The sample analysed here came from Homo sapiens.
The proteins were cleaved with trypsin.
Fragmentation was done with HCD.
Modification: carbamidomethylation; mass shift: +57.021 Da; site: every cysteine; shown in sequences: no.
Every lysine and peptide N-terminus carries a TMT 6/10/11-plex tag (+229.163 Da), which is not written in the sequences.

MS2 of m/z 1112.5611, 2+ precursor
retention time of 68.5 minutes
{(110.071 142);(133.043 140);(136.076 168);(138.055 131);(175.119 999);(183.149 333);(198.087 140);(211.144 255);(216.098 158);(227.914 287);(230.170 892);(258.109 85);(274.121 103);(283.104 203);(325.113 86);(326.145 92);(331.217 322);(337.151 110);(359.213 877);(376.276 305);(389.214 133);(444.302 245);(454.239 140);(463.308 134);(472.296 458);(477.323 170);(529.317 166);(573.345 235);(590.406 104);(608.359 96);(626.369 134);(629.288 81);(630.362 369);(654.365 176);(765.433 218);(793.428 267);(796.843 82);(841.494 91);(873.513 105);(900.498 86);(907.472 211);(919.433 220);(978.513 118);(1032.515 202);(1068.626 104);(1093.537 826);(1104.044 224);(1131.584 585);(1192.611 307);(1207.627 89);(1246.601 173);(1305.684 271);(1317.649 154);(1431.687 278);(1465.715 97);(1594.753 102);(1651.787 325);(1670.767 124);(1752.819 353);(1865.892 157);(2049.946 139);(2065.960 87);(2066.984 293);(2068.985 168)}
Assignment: ELTGYNADVICLQEVDR, 99%
Monoisotopic mass: 2223.1044 Da
Backbone bonds with an ion: 13 of 16
Protein: 2',5'-phosphodiesterase 12 (PDE12, Q6L8Q7)
Organism: Homo sapiens
Precursor neutral mass: 2223.108 Da
Order not shown by the fragments: L12-E14, V15-D16
Explained peaks: 133.043 -> imm. C(cam); 136.076 -> imm. Y; 175.119 -> y1; 230.170 -> intact tag; 258.109 -> int QE; 274.121 -> int IC; 331.217 -> a1; 359.213 -> b1; 389.214 -> y3; 444.302 -> a2; 472.296 -> b2; 573.345 -> b3; 629.288 -> y5-NH3; 630.362 -> b4; 765.433 -> a5; 793.428 -> b5; 907.472 -> b6; 919.433 -> y7; 978.513 -> b7; 1032.515 -> y8; 1093.537 -> b8; 1104.044 -> precursor-NH3(2+); 1131.584 -> y9; 1192.611 -> b9; 1246.601 -> y10; 1305.684 -> b10; 1317.649 -> y11; 1431.687 -> y12; 1465.715 -> b11; 1594.753 -> y13; 1651.787 -> y14; 1752.819 -> y15; 1865.892 -> y16